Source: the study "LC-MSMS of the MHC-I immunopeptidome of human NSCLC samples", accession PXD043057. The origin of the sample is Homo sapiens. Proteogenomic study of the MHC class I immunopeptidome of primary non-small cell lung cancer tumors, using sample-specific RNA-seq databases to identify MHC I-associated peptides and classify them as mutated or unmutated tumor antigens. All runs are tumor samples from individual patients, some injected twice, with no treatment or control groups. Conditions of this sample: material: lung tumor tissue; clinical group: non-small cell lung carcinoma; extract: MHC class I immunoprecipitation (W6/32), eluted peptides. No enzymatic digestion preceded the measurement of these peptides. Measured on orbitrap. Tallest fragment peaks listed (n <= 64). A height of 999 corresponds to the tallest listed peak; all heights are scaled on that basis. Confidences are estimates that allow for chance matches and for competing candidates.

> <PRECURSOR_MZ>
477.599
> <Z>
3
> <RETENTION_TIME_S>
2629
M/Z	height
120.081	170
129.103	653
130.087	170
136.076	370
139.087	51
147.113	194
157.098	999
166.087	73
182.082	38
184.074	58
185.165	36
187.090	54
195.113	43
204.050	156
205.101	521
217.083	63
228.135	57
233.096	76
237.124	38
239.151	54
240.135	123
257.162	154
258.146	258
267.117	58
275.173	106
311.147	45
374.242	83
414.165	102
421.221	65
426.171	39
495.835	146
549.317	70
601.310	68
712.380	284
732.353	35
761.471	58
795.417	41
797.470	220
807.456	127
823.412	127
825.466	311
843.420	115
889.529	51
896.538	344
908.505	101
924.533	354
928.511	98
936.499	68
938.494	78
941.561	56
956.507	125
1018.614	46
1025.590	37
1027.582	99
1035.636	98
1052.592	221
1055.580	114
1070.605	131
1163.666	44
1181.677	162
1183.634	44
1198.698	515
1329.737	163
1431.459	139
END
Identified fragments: 147.113 = y(1), 275.173 = y(2), 374.242 = y(3), 1035.636 = y(8), 1198.698 = y(9), 1329.737 = y(10), 233.096 = b(2), 129.103 = y(1)-18, 130.087 = y(1)-17, 257.162 = y(2)-18, 258.146 = y(2)-17, 1018.614 = y(8)-17, 1181.677 = y(9)-17, 205.101 = a(2), 421.221 = internal YTR, 549.317 = internal TRYK, 136.076 = Y immonium
Proposed sequence: TMYTRYKIVQK (almost certain, 99%)
PTMs: none
Molecular formula: C65H107N17O17S
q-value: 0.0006
From protein: DNA damage-regulated autophagy modulator protein 1 (DRAM1, Q8N682)
Residues: 70-80
Organism: Homo sapiens
Measured neutral mass: 1429.775 Da